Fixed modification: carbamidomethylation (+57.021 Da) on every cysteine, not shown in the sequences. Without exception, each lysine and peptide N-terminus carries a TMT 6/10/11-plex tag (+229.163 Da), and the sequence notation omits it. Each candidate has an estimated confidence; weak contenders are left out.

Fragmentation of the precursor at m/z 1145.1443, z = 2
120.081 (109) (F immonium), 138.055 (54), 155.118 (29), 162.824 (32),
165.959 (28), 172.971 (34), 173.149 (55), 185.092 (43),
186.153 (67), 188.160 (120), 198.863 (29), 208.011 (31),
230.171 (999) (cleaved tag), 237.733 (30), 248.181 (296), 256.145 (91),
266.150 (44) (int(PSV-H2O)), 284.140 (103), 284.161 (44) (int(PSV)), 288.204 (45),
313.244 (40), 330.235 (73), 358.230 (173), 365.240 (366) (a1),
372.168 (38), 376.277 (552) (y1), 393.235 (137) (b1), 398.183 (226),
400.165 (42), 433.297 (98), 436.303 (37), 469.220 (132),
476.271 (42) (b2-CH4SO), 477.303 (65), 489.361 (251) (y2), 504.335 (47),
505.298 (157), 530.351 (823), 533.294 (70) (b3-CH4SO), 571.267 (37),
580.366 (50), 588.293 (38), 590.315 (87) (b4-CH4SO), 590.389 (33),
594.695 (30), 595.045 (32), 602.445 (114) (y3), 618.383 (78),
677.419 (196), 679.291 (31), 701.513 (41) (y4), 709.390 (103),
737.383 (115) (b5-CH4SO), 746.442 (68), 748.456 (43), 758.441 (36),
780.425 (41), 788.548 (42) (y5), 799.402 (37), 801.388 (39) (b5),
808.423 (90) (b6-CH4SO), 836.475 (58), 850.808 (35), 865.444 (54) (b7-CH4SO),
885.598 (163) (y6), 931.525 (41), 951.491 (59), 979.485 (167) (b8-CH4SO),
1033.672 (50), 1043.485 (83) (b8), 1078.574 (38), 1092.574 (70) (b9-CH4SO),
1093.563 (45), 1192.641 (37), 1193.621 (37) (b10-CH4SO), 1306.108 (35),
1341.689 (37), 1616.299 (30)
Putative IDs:
1) YM[+15.9949]GGFAGNITFPSVILK [0.99]
PTMs: oxidation on M2
Calculated monoisotopic mass: 2288.2645 Da
Bond coverage: 9 of 16
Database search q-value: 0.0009
Protein match: NADH dehydrogenase [ubiquinone] 1 beta subcomplex subunit 3 (Ndufb3, Q9CQZ6)
Protein's organism: Mus musculus

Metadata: Sample origin: Mus musculus. The peptides result from digestion with trypsin. Measured on Orbitrap Fusion Lumos.